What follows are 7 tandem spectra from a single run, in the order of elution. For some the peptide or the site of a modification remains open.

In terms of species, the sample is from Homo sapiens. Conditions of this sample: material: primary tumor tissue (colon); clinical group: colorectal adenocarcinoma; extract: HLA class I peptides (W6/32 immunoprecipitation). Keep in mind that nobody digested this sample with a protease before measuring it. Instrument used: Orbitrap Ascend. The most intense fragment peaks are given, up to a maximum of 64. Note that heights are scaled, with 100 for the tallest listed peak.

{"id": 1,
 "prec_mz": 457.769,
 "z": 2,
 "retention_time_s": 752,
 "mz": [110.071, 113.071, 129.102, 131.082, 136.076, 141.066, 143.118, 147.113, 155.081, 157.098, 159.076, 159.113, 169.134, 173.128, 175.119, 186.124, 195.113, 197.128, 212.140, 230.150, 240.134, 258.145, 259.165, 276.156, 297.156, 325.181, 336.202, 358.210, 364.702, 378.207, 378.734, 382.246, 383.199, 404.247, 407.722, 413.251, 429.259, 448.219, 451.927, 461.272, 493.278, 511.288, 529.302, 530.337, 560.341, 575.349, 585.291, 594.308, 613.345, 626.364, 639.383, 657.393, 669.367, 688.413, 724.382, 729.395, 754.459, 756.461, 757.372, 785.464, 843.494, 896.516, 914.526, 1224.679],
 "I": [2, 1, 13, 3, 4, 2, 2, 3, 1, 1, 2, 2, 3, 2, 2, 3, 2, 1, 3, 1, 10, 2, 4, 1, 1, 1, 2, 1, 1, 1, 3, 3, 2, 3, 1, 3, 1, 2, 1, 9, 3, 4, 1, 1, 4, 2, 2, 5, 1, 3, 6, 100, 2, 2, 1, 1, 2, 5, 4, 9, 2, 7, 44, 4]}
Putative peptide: ASVPVKGSLG, 80%; ASVPVGKSLG, 15%
Marked peaks (first sequence):
y7 657.393
prec 914.526
b3-H2O 240.134
y5 461.272
b7 639.383
y8 756.461
y6 560.341
a2 131.082
VP-CO internal 169.134
y8++ 378.734
KG internal 186.124
PVKG internal 382.246
y9 843.494
b2 159.076
b2-H2O 141.066
b3 258.145
VP internal 197.128
y3 276.156
a3 230.150

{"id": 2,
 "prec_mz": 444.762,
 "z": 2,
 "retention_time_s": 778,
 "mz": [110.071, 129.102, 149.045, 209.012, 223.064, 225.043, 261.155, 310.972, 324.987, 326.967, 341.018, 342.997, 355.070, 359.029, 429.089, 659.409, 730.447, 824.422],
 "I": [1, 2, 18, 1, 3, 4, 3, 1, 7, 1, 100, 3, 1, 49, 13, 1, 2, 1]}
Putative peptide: SAASSPLKK, 90%
Marked peaks:
y1-H2O 129.102
y7 730.447
y6 659.409

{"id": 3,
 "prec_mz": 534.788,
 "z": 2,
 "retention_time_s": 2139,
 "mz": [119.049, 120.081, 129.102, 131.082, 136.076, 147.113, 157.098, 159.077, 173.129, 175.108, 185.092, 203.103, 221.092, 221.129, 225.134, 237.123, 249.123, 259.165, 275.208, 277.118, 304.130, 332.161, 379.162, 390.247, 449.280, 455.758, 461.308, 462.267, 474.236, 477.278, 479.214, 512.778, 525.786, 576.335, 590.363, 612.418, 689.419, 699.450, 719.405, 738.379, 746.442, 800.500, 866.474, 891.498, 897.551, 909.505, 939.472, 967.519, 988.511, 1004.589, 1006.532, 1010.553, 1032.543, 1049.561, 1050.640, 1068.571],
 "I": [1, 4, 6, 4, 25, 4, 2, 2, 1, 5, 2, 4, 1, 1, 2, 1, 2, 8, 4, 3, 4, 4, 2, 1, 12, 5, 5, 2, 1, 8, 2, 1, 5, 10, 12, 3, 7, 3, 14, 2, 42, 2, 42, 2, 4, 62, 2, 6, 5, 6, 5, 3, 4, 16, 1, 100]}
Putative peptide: TTFELSSRK, 99%
Marked peaks:
prec 1068.571
y7 866.474
y6 719.405
y5 590.363
y4 477.278
y8 967.519
y1-H2O 129.102
a2 175.108
prec-H2O++ 525.786
imm(F) 120.081
b3-H2O 332.161
y1 147.113
b2 203.103
b2-H2O 185.092
b4 479.214
y3 390.247
Probable co-eluting peptide: GTYGLDSVKK, 2+, precursor 534.29. Ions: b2 159.077, y2 275.208, b4 379.162, y4 461.308, y5 576.335, y6 689.419, y7 746.442, y8 909.505, y9 1010.553

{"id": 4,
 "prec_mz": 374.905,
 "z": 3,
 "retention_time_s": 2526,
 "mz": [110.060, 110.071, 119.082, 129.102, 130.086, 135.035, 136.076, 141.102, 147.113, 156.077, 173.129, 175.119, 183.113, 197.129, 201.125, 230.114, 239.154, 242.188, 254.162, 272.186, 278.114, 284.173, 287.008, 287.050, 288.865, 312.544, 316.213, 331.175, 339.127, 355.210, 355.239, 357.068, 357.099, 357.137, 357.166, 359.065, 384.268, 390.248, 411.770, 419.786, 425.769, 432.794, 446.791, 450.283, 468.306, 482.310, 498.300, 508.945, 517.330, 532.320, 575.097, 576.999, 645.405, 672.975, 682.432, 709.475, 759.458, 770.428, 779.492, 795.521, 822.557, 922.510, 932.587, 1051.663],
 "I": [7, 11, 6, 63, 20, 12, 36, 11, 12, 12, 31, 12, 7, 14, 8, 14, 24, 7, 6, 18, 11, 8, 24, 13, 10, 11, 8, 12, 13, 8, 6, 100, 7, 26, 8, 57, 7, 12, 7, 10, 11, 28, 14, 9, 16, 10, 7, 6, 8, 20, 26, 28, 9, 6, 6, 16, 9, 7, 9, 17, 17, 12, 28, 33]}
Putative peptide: ATQLLKLAHK, 90%
Marked peaks:
y1-H2O 129.102
y9 1051.663
y1-NH3 130.086
y7 822.557
y6 709.475
y1 147.113
imm(H) 110.071
y4-H2O 450.283
y2 284.173
y9-H2O++ 517.330
y3 355.210
y6++ 355.239

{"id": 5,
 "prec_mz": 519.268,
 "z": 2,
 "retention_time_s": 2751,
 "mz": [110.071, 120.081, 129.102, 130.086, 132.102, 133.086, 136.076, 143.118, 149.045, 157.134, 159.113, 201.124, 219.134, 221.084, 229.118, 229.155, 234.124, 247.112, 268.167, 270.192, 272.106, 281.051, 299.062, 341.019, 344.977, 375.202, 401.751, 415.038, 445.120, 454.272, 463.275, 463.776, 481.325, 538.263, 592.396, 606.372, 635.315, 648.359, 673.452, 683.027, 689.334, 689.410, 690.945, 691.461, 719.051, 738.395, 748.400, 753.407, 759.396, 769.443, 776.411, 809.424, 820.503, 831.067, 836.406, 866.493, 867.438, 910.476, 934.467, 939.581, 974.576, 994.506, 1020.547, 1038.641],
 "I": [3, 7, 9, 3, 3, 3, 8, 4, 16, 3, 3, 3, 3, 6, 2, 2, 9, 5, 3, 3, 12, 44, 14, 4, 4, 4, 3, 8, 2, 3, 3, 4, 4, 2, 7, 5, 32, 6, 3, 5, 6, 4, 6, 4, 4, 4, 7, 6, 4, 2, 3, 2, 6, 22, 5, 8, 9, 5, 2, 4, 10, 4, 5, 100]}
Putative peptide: NFQTAKESL, 90%
Marked peaks:
a2 234.124
imm(F) 120.081
y6 648.359
y7-NH3 759.396
y2 219.134
y1 132.102
y2-H2O 201.124
y7 776.411

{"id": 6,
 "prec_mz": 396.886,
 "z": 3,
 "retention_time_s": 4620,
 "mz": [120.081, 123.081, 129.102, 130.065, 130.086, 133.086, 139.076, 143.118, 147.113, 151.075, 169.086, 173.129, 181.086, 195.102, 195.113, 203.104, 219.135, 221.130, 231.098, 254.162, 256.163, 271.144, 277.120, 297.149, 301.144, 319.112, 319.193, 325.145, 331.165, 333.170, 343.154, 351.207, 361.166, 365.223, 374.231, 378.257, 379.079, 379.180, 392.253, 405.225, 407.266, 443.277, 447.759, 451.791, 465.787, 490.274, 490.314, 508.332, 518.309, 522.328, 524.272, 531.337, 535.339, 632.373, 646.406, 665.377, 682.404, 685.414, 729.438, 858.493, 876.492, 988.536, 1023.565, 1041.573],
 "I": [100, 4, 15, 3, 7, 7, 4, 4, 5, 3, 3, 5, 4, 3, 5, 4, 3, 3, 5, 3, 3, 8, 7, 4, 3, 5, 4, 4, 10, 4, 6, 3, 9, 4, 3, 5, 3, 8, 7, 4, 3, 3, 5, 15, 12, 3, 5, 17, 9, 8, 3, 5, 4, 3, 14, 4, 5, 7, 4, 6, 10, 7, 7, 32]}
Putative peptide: FTRFLKTEF, 99%
Marked peaks:
imm(F) 120.081
y8 1041.573
TRFL internal 518.309
y2-H2O 277.120
b8 1023.565
b7++ 447.759
b3 405.225
b5 665.377
a2 221.130
y4 524.272

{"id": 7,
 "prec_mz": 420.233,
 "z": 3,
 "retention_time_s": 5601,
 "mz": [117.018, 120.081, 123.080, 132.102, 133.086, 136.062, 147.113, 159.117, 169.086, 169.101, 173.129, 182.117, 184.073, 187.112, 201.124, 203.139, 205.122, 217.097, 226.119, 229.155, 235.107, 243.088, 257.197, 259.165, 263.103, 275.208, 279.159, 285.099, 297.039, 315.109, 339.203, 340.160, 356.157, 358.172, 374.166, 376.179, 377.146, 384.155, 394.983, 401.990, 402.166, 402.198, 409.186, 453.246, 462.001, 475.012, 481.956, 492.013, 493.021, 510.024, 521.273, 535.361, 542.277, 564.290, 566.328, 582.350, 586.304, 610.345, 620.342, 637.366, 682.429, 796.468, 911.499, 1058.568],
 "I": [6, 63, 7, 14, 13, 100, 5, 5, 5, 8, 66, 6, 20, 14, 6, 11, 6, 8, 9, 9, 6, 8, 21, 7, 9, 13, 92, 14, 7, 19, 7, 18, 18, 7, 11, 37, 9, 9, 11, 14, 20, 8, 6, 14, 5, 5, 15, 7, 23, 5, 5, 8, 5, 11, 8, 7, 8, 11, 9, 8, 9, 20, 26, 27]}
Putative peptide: TVFDNFFIKK, 99%
Marked peaks:
a2 173.129
imm(F) 120.081
y8 1058.568
y7 911.499
y2-H2O 257.197
y6 796.468
y2 275.208
FDN internal 377.146
y5 682.429
y4 535.361
b2 201.124
NFF internal 409.186
y8-NH3++ 521.273
y1 147.113